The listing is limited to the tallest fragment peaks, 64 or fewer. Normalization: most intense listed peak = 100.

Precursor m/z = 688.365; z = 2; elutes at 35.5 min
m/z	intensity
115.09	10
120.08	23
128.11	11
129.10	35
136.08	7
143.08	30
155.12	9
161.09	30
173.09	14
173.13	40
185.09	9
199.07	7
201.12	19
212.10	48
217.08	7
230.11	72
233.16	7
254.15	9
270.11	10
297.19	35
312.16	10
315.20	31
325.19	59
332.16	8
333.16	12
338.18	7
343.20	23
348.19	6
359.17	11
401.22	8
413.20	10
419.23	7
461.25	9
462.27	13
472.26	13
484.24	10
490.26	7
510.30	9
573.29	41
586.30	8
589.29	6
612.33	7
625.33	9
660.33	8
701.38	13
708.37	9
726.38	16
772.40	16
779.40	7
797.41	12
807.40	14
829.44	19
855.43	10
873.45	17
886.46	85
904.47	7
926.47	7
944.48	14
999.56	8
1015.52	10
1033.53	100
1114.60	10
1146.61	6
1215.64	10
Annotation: y2 +AA (161.09), y6 (573.29), y7 +K (701.38), y9 +GA (829.44), y10 +G (886.46), y11 +F (1033.53), y12 +I (1146.61), b2 +AA (143.08), b3 +S (230.11), b4 +I (343.20), b5 +F (490.26), b11 (999.56), b13 +DT (1215.64), y11-H2O (1015.52), b3-H2O (212.10), b4-H2O (325.19), b5-H2O (472.26), b7-H2O (586.30), a2 (115.09), a4 (315.20), a5 (462.27), internal TA (173.09), internal SI-CO (173.13), internal DT-H2O (199.07), internal SI (201.12), internal DT (217.08), internal AKP (297.19), internal PVD (312.16), internal FGGA (333.16), internal SIF (348.19), internal PVDT (413.20), internal ASIF (419.23), internal PVDTA (484.24), immonium F (120.08)
Top hit: AASIFGGAKPVDTAA
Chance of being right: 99%
Elemental formula: C61H98N16O20
Explained intensity: 72%
Bond coverage: 9 of 14
Protein's organism: Homo sapiens
Observed mass: 1374.715 Da
Order not shown by the fragments: G7-A8, P10-V11, D12-T13

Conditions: Species sampled: Homo sapiens. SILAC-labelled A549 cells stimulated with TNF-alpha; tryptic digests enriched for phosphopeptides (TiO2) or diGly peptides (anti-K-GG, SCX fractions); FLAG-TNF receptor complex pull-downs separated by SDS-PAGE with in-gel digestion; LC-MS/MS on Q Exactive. Recorded for this sample: strain: A549; material: cells; treatment: TNF-alpha; extract: FLAG-TNF receptor complex pull-down, in-gel digestion; method: SILAC labelling; fraction: 4. How were the ions fragmented? By HCD.